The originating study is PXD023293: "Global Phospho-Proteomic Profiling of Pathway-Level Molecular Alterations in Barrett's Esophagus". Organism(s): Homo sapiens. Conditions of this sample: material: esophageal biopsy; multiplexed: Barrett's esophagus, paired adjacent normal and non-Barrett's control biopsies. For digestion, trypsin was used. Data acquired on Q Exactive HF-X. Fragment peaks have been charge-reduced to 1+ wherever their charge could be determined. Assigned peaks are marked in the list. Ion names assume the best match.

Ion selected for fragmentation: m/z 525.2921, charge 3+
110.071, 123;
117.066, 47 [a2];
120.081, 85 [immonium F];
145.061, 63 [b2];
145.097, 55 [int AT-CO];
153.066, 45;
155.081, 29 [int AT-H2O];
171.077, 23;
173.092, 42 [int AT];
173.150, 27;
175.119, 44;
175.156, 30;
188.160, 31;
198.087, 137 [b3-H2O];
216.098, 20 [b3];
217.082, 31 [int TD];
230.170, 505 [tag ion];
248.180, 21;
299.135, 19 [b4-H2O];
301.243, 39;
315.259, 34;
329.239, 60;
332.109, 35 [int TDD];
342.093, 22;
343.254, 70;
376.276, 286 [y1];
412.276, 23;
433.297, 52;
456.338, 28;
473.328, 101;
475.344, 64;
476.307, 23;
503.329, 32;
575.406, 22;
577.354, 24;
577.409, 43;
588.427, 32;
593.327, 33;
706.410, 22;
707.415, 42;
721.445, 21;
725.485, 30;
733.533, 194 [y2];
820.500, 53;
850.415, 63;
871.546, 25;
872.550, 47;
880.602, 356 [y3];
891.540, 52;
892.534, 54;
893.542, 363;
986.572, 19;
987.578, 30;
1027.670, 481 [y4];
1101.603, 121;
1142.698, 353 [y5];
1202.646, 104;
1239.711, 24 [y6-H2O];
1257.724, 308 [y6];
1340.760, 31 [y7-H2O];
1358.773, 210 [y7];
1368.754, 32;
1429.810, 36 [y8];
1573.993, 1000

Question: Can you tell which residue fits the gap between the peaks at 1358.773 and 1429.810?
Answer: The distance between the peaks is 71.037, which fits the residue mass of alanine (A), 71.037.

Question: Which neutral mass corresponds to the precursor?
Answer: That works out to 1572.854 Da: (m/z − 1.00728) × 3.

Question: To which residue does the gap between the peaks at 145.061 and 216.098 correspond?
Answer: Peak-to-peak difference 71.037; matches alanine (A), residue mass 71.037.

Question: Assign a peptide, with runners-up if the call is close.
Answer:
* GSATDDFFK[TMT6plex]K[TMT6plex] (confidence 0.99)

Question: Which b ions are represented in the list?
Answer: b2 and b3.

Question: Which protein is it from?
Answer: Epidermal growth factor receptor substrate 15-like 1 (EPS15L1, Q9UBC2), residues 671 to 680.

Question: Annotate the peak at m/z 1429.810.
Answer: m/z 1429.810: y8, the last 8 residues (ATDDFFKK), charge 1+.